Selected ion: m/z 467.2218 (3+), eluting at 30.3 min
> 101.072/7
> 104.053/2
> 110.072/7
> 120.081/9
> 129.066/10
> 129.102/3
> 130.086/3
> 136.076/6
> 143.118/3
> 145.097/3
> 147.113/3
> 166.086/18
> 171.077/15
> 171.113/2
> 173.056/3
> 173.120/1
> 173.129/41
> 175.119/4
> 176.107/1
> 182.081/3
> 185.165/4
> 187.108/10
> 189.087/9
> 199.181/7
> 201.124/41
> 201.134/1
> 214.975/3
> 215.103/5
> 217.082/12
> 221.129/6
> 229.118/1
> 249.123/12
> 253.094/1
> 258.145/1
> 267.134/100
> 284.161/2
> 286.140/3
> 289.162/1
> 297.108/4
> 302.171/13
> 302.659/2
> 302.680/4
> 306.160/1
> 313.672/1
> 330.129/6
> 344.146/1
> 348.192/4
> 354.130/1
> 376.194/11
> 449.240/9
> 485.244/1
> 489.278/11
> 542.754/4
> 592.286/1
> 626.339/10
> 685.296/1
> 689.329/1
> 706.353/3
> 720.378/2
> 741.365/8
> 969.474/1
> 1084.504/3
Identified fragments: 175.119 [y1], 289.162 [y2], 376.194 [y3], 489.278 [y4], 626.339 [y5], 313.672 [y5++], 741.365 [y6], 969.474 [y8], 485.244 [y8++], 1084.504 [y9], 542.754 [y9++], 592.286 [y10++], 217.082 [b2], 189.087 [a2], 110.072 [Imm-H]
Top candidate: TDVDDIDHLSNR (99%)
Elemental formula: C56H90N18O24; Theoretical neutral mass: 1398.6375 Da; Precursor mass error: +4.3 ppm; Share of listed intensity explained: 18%; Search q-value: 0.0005; Measured neutral mass: 1398.644 Da

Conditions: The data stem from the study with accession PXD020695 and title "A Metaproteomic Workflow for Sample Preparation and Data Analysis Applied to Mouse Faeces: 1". Conditions of this sample: organism: mouse gut metagenome; material: faeces. The sample was digested using trypsin. Fragmentation: HCD; instrument: Q Exactive HF.